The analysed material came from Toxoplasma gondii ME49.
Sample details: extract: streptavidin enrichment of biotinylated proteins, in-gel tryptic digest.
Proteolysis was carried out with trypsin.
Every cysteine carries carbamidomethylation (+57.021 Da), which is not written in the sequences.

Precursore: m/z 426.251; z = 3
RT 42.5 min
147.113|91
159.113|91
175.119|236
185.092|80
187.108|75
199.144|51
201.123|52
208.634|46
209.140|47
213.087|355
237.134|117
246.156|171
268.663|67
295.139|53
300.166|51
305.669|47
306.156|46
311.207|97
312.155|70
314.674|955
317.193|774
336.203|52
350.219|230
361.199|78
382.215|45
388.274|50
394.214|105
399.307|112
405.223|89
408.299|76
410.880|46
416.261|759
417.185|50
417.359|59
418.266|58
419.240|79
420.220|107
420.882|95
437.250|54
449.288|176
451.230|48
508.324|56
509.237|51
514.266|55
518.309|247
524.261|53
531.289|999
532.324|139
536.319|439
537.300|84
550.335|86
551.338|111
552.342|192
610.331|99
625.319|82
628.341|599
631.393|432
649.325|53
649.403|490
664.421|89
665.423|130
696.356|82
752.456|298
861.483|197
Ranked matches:
1) IVHVSLPDVAAR: firm, 99%
Modified residues: none | Chemical formula: C57H97N17O16 | Calculated monoisotopic mass: 1275.7299 Da | Intensity explained: 74% | Bonds covered: 9 of 11 | Source protein: Membrane protein FtsH1 (TGME49_259260, S8F7C1) | Residues: 517-528
Interpreted peaks: 159.113 (int VS-CO); 175.119 (y1); 185.092 (int PD-CO); 187.108 (int VS); 201.123 (int SL); 208.634 (y4(2+)); 209.140 (int VH-CO); 213.087 (int PD); 237.134 (int VH); 246.156 (y2); 268.663 (b5(2+)); 300.166 (y3-NH3); 305.669 (y6-H2O(2+)); 312.155 (int PDV); 314.674 (y6(2+)); 317.193 (y3); 336.203 (int VHV); 350.219 (b3); 416.261 (y4); 437.250 (int HVSL); 449.288 (b4); 508.324 (a5); 514.266 (y5-NH3); 518.309 (b5-H2O); 531.289 (y5); 536.319 (b5); 610.331 (y6-H2O); 628.341 (y6); 631.393 (b6-H2O); 649.403 (b6); 861.483 (b8)